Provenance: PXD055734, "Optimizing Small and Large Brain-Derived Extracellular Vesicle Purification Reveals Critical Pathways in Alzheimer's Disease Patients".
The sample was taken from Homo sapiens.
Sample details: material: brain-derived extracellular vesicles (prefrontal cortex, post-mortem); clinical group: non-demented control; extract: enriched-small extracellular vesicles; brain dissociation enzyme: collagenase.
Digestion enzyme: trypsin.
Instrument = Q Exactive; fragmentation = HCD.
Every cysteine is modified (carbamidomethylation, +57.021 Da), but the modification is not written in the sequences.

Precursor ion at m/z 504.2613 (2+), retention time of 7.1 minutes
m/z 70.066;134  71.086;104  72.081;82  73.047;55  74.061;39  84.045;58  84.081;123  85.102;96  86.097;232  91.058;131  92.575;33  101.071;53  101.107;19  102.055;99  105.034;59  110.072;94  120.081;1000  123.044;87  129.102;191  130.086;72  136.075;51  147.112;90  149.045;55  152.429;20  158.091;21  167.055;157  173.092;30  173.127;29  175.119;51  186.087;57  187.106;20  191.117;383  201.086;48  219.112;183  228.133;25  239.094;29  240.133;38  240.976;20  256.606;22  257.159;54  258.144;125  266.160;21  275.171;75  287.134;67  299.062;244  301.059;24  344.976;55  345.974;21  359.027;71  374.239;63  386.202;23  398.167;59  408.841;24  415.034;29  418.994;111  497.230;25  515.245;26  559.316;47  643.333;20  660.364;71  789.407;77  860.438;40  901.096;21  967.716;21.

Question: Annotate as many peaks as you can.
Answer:
147.112,y1 +K
275.171,y2 +Q
374.239,y3 +V
559.316,y5 +GQ
660.364,y6 +T
789.407,y7 +E
860.438,y8 +A
219.112,b2 +FA
129.102,y1-18
130.086,y1-17
257.159,y2-18
258.144,y2-17
643.333,y6-17
386.202,y7-18(2+)
191.117,a2
158.091,int(GQ-28)
173.092,int(AE-28)
186.087,int(GQ)
201.086,int(AE)
228.133,int(QV)
287.134,int(TGQ)
72.081,imm V
74.061,imm T
84.045,imm E-18
84.081,imm K-17
101.071,imm Q
101.107,imm K
102.055,imm E
120.081,imm F

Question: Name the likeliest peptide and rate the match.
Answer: FAETGQVQK
Probability: 99%